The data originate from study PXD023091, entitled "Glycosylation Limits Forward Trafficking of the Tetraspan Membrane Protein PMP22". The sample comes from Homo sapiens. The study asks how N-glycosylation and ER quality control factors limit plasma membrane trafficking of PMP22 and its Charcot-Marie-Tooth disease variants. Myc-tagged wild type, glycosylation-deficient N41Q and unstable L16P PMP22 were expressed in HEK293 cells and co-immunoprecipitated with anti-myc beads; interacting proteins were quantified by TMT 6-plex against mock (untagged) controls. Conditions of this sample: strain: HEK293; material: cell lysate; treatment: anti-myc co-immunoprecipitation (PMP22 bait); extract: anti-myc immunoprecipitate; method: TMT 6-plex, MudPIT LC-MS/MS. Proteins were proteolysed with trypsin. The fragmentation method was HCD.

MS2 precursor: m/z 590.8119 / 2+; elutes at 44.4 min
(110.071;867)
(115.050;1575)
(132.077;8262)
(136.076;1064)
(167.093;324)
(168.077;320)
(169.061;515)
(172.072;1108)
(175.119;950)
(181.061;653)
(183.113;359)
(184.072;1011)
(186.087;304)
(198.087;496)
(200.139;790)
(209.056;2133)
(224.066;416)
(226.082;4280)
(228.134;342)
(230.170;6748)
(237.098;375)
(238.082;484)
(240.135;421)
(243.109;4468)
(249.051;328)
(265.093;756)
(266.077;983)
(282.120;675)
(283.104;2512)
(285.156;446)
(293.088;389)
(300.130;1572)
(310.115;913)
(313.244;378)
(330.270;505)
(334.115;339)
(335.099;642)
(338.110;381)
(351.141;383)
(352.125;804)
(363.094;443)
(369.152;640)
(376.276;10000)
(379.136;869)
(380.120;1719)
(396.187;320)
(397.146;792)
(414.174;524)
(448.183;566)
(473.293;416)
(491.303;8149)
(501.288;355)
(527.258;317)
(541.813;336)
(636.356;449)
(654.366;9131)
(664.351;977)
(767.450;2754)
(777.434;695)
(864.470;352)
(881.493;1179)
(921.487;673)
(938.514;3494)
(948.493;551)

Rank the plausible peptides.
1. NQGNLYDK[TMT6plex]	secure, 99%

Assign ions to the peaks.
{"immonium Y": 136.076, "int. GN": 172.072, "int. QG": 186.087, "int. NL-CO": 200.139, "b2-NH3": 226.082, "int. NL": 228.134, "tag ion": 230.170, "b2": 243.109, "b3-H2O": 282.120, "b3-NH3": 283.104, "int. GNL": 285.156, "b3": 300.130, "y1": 376.276, "b4-NH3": 397.146, "b4": 414.174, "y2-H2O": 473.293, "y2": 491.303, "b5": 527.258, "y3-H2O": 636.356, "y3": 654.366, "y4": 767.450, "y5-NH3": 864.470, "y5": 881.493, "y6-NH3": 921.487, "y6": 938.514}

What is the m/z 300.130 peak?
At m/z 300.130 the ion is b3, which denotes the first 3 residues (NQG), charge 1+.